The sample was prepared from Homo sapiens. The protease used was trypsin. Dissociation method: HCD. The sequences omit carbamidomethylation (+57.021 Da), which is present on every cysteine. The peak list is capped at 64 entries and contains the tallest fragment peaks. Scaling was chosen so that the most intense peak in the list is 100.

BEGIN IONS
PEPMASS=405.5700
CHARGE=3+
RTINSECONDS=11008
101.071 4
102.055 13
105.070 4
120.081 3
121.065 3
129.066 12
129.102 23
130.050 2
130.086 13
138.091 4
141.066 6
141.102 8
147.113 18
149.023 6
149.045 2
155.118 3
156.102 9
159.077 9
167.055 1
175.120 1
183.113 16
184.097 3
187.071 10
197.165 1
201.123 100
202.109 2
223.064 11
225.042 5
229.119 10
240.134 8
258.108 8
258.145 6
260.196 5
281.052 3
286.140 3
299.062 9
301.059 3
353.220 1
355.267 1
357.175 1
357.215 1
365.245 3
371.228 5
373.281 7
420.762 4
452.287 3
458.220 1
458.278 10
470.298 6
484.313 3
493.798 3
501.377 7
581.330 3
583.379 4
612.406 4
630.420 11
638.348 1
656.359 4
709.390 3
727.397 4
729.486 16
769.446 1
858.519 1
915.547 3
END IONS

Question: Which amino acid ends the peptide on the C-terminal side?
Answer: It is lysine (K).

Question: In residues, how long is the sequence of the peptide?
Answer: 11 residues long.

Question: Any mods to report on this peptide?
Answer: Modifications to report: none.

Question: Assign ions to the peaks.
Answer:
y1 147.113
y2 260.196
y3 373.281
y4 501.377
y5 630.420
y6 729.486
y6(2+) 365.245
y7 858.519
y8 915.547
y8(2+) 458.278
y9(2+) 493.798
b2 229.119
b4 357.175
y1-H2O 129.102
y1-NH3 130.086
y3-H2O 355.267
y5-H2O 612.406
y7-H2O(2+) 420.762
a2 201.123
int AG-CO 101.071
int AG 129.066
int GE-CO 159.077
int GE 187.071
int EK-H2O 240.134
int AGE 258.108
int EK 258.145
int GEV 286.140
int EKL-H2O 353.220
int VEK 357.215
int EKL 371.228
int VEKL 470.298
int EKLL 484.313
Imm-E 102.055

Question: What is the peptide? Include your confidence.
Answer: DLAGEVEKLLK [99%]

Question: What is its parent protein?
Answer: AP-1 complex subunit gamma-1 (AP1G1, O43747), residues 137 to 147.

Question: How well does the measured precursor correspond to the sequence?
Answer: Calculated m/z 405.5712 implies an error of -3.0 ppm.

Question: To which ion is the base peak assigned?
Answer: The ion a2 gives the peak at m/z 201.123; it corresponds to the first 2 residues (DL), charge 1+, minus CO.

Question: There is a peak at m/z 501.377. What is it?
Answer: The ion at m/z 501.377 is y4, corresponding to the last 4 residues (KLLK), charge 1+.